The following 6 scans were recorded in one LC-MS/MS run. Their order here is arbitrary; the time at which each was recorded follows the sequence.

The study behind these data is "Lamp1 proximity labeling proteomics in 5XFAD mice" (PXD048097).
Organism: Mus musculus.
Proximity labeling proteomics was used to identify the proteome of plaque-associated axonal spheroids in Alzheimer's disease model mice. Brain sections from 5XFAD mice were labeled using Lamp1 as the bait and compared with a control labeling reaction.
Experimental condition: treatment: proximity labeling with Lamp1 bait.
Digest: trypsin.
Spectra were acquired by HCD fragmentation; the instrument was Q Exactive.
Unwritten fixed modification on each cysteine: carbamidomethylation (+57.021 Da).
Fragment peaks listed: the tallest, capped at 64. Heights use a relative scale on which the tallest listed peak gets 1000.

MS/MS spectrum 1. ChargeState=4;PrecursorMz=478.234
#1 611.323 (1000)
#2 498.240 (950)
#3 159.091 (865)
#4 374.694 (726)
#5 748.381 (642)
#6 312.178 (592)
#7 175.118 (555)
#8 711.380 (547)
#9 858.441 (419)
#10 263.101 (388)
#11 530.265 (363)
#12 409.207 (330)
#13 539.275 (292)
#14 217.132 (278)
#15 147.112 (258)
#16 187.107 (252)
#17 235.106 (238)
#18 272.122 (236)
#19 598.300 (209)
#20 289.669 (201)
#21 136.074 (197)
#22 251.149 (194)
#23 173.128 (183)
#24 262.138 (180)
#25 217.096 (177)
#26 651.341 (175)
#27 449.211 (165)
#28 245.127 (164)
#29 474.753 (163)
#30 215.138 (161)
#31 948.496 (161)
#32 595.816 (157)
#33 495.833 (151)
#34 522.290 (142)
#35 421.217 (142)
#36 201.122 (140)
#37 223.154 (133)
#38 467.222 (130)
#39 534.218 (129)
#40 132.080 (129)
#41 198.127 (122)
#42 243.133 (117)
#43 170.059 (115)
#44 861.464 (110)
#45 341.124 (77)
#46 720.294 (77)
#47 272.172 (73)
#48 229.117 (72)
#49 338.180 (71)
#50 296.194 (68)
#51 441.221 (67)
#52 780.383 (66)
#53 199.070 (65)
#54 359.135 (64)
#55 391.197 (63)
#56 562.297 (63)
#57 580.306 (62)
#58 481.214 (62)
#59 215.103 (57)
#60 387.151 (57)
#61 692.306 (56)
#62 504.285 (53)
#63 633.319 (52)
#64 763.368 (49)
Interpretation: FDVGDWLESIHLGEHR, confident
Fragment assignments: {"159.091": "immonium W", "173.128": "SI-28 internal", "175.118": "y1", "187.107": "DV-28 internal", "201.122": "SI internal", "215.103": "DV internal", "215.138": "LE-28 internal", "223.154": "IH-28 internal", "235.106": "a2", "243.133": "LE internal", "251.149": "IH internal", "263.101": "b2", "272.122": "DVG internal", "312.178": "y2", "338.180": "SIH internal", "359.135": "GDW internal", "374.694": "y6^2", "387.151": "DVGD internal", "441.221": "y3", "467.222": "ESIH internal", "474.753": "y8^2", "481.214": "y4-17", "498.240": "y4", "530.265": "y9-18^2", "534.218": "b5", "539.275": "y9^2", "595.816": "y10^2", "611.323": "y5", "692.306": "a6", "720.294": "b6", "748.381": "y6", "861.464": "y7", "948.496": "y8"}
Recorded at 155.4 min

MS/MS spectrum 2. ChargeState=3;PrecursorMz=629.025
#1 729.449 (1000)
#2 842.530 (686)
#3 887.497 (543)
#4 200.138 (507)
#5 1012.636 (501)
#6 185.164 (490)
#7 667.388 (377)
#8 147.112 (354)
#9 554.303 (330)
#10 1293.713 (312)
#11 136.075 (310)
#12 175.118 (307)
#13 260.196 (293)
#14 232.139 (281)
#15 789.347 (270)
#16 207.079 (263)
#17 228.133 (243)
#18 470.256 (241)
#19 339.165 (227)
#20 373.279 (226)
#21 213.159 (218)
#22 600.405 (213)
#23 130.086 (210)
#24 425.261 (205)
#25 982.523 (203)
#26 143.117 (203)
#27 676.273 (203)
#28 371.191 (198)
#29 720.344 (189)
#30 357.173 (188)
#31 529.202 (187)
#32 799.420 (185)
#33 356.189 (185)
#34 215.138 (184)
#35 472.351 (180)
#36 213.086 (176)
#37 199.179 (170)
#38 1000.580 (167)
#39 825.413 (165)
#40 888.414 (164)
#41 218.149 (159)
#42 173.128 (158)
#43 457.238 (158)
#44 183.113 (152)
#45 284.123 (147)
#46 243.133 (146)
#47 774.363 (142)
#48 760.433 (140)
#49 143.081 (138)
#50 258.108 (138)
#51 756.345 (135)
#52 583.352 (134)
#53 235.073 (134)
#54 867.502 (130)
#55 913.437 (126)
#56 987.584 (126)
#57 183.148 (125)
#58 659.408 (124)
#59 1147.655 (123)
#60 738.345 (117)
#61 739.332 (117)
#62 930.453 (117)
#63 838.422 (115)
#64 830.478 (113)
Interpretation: NLQTSTEVGLIEQVLLK, confident
Fragment assignments: {"130.086": "y1-17", "147.112": "y1", "200.138": "a2", "228.133": "b2", "260.196": "y2", "339.165": "b3-17", "356.189": "b3", "357.173": "EQV internal", "371.191": "IEQ internal", "373.279": "y3", "457.238": "b4", "470.256": "IEQV internal", "472.351": "y4", "600.405": "y5", "729.449": "y6", "756.345": "b7-18", "774.363": "b7", "842.530": "y7", "930.453": "b9", "1012.636": "y9"}
Looks chimeric with: VLDFEHFLPMLQTVAK (3+), giving b2 213.159, y2 218.149, y6 659.408, y8 887.497, y9 1000.580, y10 1147.655
Recorded at 161.8 min

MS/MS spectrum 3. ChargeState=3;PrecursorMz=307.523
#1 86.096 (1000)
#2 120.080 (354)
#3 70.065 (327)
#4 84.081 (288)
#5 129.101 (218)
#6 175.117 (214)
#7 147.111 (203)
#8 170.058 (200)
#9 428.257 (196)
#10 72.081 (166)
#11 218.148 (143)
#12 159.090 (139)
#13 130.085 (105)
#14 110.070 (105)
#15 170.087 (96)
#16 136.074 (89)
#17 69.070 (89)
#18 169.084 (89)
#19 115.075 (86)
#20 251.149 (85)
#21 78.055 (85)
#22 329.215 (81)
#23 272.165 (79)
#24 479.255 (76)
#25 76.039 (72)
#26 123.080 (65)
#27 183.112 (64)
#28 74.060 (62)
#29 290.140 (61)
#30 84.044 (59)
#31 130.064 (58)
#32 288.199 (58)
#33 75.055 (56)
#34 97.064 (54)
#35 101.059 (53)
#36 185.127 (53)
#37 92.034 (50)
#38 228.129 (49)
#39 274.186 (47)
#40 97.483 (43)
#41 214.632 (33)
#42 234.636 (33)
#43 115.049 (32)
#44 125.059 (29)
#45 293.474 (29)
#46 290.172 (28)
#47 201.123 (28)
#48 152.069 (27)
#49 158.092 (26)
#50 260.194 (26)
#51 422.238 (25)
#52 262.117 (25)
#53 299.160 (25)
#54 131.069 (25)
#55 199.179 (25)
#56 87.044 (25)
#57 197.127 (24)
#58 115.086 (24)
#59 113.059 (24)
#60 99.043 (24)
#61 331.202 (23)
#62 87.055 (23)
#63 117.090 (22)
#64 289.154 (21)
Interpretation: KVTIGGFAK, confident
Fragment assignments: {"72.081": "immonium V", "74.060": "y1^2", "84.081": "immonium K-17", "86.096": "immonium L/I", "120.080": "immonium F", "129.101": "y1-18", "130.085": "y1-17", "147.111": "y1", "183.112": "y3^2", "201.123": "y2-17", "218.148": "y2", "262.117": "GGF internal", "329.215": "b3", "422.238": "y4", "479.255": "y5"}
Recorded at 58.4 min

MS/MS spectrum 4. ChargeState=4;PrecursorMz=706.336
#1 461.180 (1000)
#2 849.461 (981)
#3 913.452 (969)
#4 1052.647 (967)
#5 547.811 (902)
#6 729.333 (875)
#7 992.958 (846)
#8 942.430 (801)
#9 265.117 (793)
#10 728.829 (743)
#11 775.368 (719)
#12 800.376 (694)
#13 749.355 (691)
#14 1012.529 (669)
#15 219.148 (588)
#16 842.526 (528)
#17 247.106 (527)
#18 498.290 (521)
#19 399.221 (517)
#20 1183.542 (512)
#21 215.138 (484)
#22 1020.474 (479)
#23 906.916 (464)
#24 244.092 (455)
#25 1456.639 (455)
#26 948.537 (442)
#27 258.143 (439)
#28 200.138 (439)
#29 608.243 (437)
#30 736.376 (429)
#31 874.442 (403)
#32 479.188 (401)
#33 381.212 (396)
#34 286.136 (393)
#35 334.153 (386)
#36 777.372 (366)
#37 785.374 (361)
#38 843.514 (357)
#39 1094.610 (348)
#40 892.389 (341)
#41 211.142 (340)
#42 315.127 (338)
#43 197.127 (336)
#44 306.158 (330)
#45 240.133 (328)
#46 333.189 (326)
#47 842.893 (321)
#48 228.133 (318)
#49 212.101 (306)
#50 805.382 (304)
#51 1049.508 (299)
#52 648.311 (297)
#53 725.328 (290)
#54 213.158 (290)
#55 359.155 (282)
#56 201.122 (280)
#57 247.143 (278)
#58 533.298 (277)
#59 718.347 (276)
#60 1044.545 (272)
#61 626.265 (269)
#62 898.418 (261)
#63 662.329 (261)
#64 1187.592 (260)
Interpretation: EYWFVLTAENLSWYKDDEEKEK, confident
Fragment assignments: {"258.143": "y2-18", "265.117": "a2", "315.127": "AEN internal", "359.155": "KDD internal", "461.180": "b3-18", "479.188": "b3", "533.298": "y4", "608.243": "b4-18", "626.265": "b4", "662.329": "y5", "725.328": "b5", "728.829": "y11^2", "729.333": "y11^2+i", "777.372": "y6", "785.374": "y12^2", "892.389": "y7", "898.418": "y21^3", "906.916": "y14^2", "942.430": "y15^2", "992.958": "y16^2", "1020.474": "y8", "1049.508": "y17^2", "1183.542": "y9", "1456.639": "y11"}
Recorded at 155.7 min

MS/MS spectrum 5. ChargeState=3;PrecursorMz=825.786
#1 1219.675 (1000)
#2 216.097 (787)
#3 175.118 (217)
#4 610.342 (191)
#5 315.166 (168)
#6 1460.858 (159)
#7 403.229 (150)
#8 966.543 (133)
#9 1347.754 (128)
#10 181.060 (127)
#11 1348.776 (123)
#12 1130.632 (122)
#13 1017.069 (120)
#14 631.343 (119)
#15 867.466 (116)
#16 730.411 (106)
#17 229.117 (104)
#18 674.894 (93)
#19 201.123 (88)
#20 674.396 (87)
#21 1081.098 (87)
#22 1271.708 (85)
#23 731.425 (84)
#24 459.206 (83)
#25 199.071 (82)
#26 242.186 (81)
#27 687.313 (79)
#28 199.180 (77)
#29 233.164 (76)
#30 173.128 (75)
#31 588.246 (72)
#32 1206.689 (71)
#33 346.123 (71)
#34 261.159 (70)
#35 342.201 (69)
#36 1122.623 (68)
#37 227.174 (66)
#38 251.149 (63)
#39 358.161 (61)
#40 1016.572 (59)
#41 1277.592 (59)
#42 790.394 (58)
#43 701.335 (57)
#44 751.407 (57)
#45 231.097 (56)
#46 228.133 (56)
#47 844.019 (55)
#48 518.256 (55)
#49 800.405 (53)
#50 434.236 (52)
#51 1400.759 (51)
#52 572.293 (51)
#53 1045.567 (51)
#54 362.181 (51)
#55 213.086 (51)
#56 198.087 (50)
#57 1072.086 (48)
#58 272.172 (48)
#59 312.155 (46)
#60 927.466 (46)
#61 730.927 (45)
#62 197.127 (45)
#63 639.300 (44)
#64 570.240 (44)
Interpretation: SQVETEDLILKPGVVHVIDIDR, confident
Fragment assignments: {"175.118": "y1", "198.087": "b2-18", "199.071": "b2-17", "199.180": "LI-28 internal", "201.123": "VE-28 internal", "213.086": "ET-18 internal", "216.097": "b2", "227.174": "LI internal", "228.133": "QV internal", "229.117": "VE internal", "231.097": "ET internal", "242.186": "LK internal", "315.166": "b3", "342.201": "DLI internal", "346.123": "TED internal", "358.161": "EDL internal", "403.229": "y3", "434.236": "y7^2", "459.206": "VETE internal", "518.256": "y4", "610.342": "y11^2", "631.343": "y5", "674.396": "y12^2", "674.894": "y12^2+i", "730.411": "y6", "730.927": "y13^2", "844.019": "y15^2", "867.466": "y7", "966.543": "y8", "1016.572": "y18^2", "1017.069": "y18^2+i", "1072.086": "y19-18^2", "1081.098": "y19^2", "1122.623": "y10", "1130.632": "y20^2", "1219.675": "y11", "1347.754": "y12", "1460.858": "y13"}
Recorded at 129.6 min

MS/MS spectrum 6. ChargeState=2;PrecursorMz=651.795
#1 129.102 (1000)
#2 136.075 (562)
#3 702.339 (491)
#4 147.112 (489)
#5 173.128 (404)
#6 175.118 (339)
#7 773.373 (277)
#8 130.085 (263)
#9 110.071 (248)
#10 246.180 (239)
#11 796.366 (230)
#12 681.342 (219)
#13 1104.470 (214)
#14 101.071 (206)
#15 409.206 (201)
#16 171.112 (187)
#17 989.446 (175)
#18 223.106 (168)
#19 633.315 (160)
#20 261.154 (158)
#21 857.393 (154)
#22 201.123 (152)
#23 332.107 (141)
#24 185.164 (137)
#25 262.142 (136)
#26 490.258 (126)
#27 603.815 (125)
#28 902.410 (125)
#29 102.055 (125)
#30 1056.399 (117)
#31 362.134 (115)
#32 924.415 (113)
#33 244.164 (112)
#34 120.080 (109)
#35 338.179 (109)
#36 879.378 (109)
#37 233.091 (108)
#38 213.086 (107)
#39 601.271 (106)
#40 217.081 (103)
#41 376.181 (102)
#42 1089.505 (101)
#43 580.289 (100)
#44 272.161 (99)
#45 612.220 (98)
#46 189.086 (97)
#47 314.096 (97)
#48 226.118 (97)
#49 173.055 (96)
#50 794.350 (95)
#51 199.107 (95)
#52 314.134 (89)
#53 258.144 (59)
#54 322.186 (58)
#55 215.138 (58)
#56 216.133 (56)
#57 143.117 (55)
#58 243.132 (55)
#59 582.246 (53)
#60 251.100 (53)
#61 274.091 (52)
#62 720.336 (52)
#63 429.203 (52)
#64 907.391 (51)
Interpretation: TPDSEAPDVESR, confident
Fragment assignments: {"102.055": "immonium E", "171.112": "a2", "175.118": "y1", "199.107": "b2", "314.096": "DSE-18 internal", "314.134": "b3", "332.107": "DSE internal", "490.258": "y4", "601.271": "y11^2", "702.339": "y6", "773.373": "y7", "902.410": "y8", "989.446": "y9", "1104.470": "y10"}
Recorded at 41.7 min